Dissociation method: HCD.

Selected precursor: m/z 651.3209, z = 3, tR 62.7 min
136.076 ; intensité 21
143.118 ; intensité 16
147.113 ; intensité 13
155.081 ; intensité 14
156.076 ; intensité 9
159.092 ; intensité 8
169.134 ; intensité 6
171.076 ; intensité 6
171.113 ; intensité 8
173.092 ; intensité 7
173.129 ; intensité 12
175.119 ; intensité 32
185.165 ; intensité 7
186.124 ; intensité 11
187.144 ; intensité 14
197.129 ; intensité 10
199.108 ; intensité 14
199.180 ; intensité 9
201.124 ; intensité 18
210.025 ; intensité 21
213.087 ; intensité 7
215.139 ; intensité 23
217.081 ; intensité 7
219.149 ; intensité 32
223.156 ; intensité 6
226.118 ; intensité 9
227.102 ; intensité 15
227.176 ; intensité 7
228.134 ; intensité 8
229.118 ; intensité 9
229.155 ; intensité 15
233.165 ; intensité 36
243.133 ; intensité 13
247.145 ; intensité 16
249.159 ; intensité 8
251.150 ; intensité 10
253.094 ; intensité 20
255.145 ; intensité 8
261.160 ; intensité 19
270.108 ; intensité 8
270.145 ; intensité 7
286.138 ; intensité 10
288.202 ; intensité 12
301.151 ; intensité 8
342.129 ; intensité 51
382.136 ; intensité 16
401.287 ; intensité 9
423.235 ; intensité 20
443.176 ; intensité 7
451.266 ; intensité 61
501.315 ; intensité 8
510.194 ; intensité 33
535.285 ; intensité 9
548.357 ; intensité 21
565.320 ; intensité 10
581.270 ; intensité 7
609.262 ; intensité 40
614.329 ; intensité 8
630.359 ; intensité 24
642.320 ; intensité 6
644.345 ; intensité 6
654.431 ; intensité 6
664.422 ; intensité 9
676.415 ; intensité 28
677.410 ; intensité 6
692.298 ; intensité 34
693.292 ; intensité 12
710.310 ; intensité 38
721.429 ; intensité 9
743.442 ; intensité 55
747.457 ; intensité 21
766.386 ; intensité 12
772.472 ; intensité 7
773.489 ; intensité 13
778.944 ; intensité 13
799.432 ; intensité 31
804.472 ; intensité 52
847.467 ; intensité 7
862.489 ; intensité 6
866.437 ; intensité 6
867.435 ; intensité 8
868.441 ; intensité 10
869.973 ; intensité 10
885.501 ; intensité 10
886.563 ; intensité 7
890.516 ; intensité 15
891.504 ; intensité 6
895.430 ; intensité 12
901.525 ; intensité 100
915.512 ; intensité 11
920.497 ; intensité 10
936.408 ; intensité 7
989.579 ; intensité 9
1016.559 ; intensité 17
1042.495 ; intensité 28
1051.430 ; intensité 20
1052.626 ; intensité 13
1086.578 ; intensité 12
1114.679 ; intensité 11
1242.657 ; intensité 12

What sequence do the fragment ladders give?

A neutral mass of 1950.941 Da follows from the precursor at m/z 651.3209 with charge 3+.

Here is the y series, read from the C-terminus and starting from water plus a proton (19.018):
y1 175.119: +156.101 = R
y2 288.202: +113.083 = L/I
y3 401.287: +113.085 = L/I
y4 548.357: +147.070 = F
y5 676.415: +128.058 = Q
y6 747.457: +71.042 = A
y7 804.472: +57.015 = G
y8 901.525: +97.053 = P
y9 1016.559: +115.034 = D
y11 1242.657: +226.098 = a mass that would fit E + P
Step from the final y ion to the whole peptide (MH+): 709.29 = a stretch that the mass alone does not identify

b ions in order from the N-terminus, measured from a proton (1.007):
b2 253.094: +252.087 = a mass that would fit D + H
b3 382.136: +129.042 = E
b4 510.194: +128.058 = Q
b5 609.262: +99.068 = V
b6 710.310: +101.048 = T
b8 936.408: +226.098 = a mass that would fit E + P
b9 1051.430: +115.022 = D

Putting the steps together: <gap 252.087>EQVT<gap 226.098>DPGAQFLLR. This is not a full sequence. I and L are not distinguished.

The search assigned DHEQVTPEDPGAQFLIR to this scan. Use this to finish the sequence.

Gap 252.087 -> DH (252.086)
Gap 226.098 -> PE (226.095)
The whole peptide comes to 1950.944 Da, against 1950.941 measured.

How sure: 0.99
Peak annotations:
175.119,y1
288.202,y2
401.287,y3
548.357,y4
676.415,y5
747.457,y6
804.472,y7
901.525,y8
451.266,y8^2
1016.559,y9
1242.657,y11
253.094,b2
382.136,b3
510.194,b4
609.262,b5
710.310,b6
936.408,b8
1051.430,b9
692.298,b6-H2O
581.270,a5
226.118,int PGA
270.108,int DPG
342.129,int PED
443.176,int TPED
614.329,int PGAQFL